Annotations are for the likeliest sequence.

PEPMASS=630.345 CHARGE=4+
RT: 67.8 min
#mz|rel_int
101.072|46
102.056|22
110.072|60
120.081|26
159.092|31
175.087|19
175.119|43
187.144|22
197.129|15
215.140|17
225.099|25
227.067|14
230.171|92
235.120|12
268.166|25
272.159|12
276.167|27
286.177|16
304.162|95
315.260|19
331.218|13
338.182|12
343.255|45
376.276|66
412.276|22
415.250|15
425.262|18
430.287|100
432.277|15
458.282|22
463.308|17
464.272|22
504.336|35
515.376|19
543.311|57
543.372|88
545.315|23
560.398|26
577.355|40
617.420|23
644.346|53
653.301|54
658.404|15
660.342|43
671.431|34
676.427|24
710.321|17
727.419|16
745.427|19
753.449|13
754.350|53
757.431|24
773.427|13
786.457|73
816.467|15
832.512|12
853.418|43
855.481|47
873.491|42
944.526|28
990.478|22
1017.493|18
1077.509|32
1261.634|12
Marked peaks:
430.29	b2
304.16	y2
230.17	cleaved tag
543.37	b3
786.46	b5
110.07	imm(H)
653.30	y5
754.35	y6
855.48	b6-H2O
101.07	imm(Q)
343.26	b1
175.12	y1
853.42	y7
873.49	b6
671.43	b4
1077.51	y9
268.17	int(ATL-H2O)
225.10	int(SH)
990.48	y8
412.28	b2-H2O
102.06	imm(E)
187.14	int(TL-CO)
515.38	a3
315.26	a1
215.14	int(TL)
286.18	int(ATL)
197.13	int(TL-H2O)
272.16	int(VAT)
338.18	int(LSH)
235.12	int(PH)
1261.63	y11
Candidate: [TMT6plex]-LSLQDSVATLALSHVTPHDER (confidence 99%)
PTMs: a TMT 6/10/11-plex tag on the N-terminus | Formula: C106[13C]4H181N30[15N]O36 | Explained intensity: 60% | Backbone bonds with an ion: 14 of 20 | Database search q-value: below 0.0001 | Species: Mus musculus

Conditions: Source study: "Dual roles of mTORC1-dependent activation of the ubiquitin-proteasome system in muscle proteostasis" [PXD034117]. Sample species: Mus musculus. Sample conditions: material: skeletal muscle. Cleaved with trypsin. Source instrument: Q Exactive HF.